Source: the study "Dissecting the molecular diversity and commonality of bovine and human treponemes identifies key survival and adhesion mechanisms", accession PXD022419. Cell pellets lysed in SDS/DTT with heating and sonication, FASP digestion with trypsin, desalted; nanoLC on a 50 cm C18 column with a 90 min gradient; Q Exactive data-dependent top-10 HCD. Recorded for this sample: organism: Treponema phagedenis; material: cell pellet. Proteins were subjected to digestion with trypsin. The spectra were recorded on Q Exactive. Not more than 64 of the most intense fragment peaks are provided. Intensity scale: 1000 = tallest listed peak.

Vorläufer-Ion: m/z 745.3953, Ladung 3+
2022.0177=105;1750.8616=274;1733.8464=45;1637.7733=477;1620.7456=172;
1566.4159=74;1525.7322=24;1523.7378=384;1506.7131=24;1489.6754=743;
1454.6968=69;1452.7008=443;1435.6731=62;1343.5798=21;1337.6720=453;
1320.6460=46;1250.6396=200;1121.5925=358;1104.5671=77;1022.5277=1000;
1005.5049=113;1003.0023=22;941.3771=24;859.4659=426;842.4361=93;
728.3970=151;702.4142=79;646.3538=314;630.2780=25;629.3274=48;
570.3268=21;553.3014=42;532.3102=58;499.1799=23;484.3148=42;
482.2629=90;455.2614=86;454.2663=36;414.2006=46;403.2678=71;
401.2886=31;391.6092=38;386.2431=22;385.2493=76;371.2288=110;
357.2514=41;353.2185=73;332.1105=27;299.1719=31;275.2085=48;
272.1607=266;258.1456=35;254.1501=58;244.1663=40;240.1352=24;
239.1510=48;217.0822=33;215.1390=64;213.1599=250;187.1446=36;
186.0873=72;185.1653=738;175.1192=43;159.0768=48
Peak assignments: 275.21 y2 +KK; 403.27 y3 +Q; 532.31 y4 +E; 646.35 y5 +N; 859.47 y7 +NV; 1022.53 y8 +Y; 1121.59 y9 +V; 1250.64 y10 +E; 1337.67 y11 +S; 1452.70 y12 +D; 1523.74 y13 +A; 1637.77 y14 +N; 1750.86 y15 +L; 2022.02 y18 +TGI; 213.16 b2 +VI; 371.23 b4 +TG; 484.31 b5 +I; 386.24 y3-NH3; 258.15 y4-NH3++; 629.33 y5-NH3; 728.40 y6-NH3; 842.44 y7-NH3; 1005.50 y8-NH3; 1104.57 y9-NH3; 1320.65 y11-NH3; 1435.67 y12-NH3; 1506.71 y13-NH3; 1620.75 y14-NH3; 1733.85 y15-NH3; 1003.00 y18-NH3++; 353.22 b4-H2O; 185.17 a2; 159.08 TG internal; 186.09 NA internal; 187.14 IT-CO internal; 215.14 IT internal; 217.08 SE internal; 254.15 ITG-H2O internal; 272.16 ITG internal; 299.17 LNA internal; 332.11 DSE internal; 414.20 LNAD internal
Proposed sequence: VITGILNADSEVYNVNEQKK
Confidence in the match: 0.99
Chemical formula: C97H160N26O34
Monoisotopic mass: 2233.1590 Da
From protein: Elongation factor G (fusA, A0A0B7GUM4)
Position in protein: 322-341
Neutral mass: 2233.164 Da